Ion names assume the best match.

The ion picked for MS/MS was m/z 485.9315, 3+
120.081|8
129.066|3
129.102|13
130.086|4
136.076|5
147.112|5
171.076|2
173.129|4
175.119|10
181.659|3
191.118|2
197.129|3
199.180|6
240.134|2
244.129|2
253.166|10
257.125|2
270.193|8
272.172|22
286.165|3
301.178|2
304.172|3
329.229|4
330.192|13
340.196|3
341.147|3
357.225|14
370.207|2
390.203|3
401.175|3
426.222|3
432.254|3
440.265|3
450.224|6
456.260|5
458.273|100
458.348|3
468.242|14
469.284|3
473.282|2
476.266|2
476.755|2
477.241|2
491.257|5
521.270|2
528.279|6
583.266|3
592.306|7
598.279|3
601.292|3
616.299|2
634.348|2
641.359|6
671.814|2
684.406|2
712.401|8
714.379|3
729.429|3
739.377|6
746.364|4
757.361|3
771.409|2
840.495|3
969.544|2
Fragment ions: 147.112 is y1 +K, 390.203 is y4 +GGE, 244.129 is y5^2+ +P, 616.299 is y6 +E, 528.279 is b4, 641.359 is b5 +L, 712.401 is b6 +A, 840.495 is b7 +K, 969.544 is b8 +E, 129.102 is y1-18, 130.086 is y1-17, 598.279 is y6-18, 191.118 is b3-18^2+, 476.266 is b8-18^2+, 476.755 is b8-17^2+, 684.406 is a6
Peptide candidates: {"ERLELAKEPGGEK": "probable"}
Molecular formula: C62H106N18O22 | Monoisotopic mass: 1454.7729 Da | Error: -0.2 ppm | From protein: Biotin-dependent long chain acyl-coenzyme A carboxylase beta4 subunit (accD4, O53578) | Position in protein: 20-32 | Species: Mycobacterium tuberculosis | Order not fixed by the main ion series: E1-E4, G10-E12
Likely also present: GAQLVDDPR, charge 2, m/z 485.75; its peaks: 129.066 is b2, 175.119 is y1, 257.125 is b3, 272.172 is y2, 370.207 is b4, 601.292 is y5, 714.379 is y6

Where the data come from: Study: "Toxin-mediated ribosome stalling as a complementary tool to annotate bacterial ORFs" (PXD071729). In terms of species, the sample is from Mycobacterium tuberculosis H37Rv. The protease here was trypsin. MS/MS acquired on Orbitrap Eclipse.